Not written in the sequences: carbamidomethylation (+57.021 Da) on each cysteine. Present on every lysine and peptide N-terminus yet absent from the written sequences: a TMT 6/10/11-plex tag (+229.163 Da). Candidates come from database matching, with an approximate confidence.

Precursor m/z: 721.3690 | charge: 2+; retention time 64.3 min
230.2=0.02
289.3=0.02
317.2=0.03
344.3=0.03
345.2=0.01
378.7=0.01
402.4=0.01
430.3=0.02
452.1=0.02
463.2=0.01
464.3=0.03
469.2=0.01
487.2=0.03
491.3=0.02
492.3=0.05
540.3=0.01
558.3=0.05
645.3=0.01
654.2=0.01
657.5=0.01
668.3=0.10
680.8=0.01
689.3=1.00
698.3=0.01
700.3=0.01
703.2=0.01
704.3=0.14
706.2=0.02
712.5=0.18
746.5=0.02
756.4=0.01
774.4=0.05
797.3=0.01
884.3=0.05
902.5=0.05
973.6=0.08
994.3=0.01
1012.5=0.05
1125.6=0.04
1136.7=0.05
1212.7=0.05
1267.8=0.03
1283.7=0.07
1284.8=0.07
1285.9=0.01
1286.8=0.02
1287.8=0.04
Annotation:
y5 668.3
y8 1012.5
y9 1125.6
b1 317.2
b2 430.3
b3 558.3
b5 774.4
b6 902.5
b7 973.6
b8 1136.7
b9 1267.8
a1 289.3
precursor-H2O++ 712.5
Match: SIQSEQAYMR
Confidence: near certain
Chemical formula: C58[13C]4H101N16[15N]O20S; Mass error: +0.0 ppm; Intensity explained: 29%; Bond coverage: 8 of 9; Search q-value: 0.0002; Organism: Paratrimastix pyriformis; Neutral mass: 1440.723 Da; Residues the ladder does not order: S4-E5

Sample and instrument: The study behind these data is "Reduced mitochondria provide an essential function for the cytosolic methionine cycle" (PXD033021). The sample analysed here came from Paratrimastix pyriformis. Conditions of this sample: material: cells; tmt channels: differential centrifugation subcellular fractions (LOPIT). The proteins were cleaved with trypsin. Acquisition: CID on Orbitrap Fusion. Fragment tolerance: 0.5 m/z.